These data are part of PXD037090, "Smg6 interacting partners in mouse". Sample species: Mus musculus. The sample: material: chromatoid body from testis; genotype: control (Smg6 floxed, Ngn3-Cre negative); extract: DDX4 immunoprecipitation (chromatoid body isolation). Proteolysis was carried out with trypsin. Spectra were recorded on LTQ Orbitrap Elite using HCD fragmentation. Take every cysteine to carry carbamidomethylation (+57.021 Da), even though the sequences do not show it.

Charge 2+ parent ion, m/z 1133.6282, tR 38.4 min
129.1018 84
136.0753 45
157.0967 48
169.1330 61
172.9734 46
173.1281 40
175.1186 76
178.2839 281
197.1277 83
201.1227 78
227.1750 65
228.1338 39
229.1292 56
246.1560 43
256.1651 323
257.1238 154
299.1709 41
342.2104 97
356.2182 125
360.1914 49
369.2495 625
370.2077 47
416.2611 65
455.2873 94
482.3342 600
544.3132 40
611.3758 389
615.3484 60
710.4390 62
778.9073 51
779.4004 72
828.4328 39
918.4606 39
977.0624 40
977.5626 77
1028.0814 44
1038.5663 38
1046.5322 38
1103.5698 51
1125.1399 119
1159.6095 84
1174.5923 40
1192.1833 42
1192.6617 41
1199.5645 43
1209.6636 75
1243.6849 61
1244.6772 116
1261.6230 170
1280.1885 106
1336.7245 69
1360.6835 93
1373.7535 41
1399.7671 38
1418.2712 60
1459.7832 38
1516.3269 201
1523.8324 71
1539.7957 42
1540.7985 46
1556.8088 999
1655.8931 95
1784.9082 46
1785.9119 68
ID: [+43.0058]-LVLLEVPVVSQQMEELGLAR
Probability: 90%
Next best: none
Chemical formula: C100H172N26O31S; Share of listed intensity explained: 68%; Bonds covered: 14 of 19; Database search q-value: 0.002; Source protein: Tudor domain-containing protein 6 (Tdrd6, P61407); Position in protein: 179-198; Stretches of unproven order: P7-V8, M13-L16, G17-L18
Fragment assignments:
m/z 129.1018: a1+
m/z 157.0967: b1+
m/z 169.1330: internal VP-CO
m/z 175.1186: y1+
m/z 197.1277: internal VP
m/z 227.1750: internal LL
m/z 229.1292: y2-NH3+
m/z 246.1560: y2+
m/z 256.1651: b2+
m/z 257.1238: internal QQ
m/z 342.2104: y3-NH3+
m/z 356.2182: internal LLE
m/z 369.2495: b3+
m/z 416.2611: y4+
m/z 455.2873: internal VLLE
m/z 482.3342: b4+
m/z 611.3758: b5+
m/z 710.4390: b6+
m/z 778.9073: y14++
m/z 828.4328: y15++
m/z 918.4606: y8+
m/z 1046.5322: y9+
m/z 1174.5923: y10+
m/z 1261.6230: y11+
m/z 1360.6835: y12+
m/z 1539.7957: y14-NH3+
m/z 1540.7985: y14-NH3+ M+1
m/z 1556.8088: y14+
m/z 1655.8931: y15+
m/z 1784.9082: y16+
m/z 1785.9119: y16+ M+1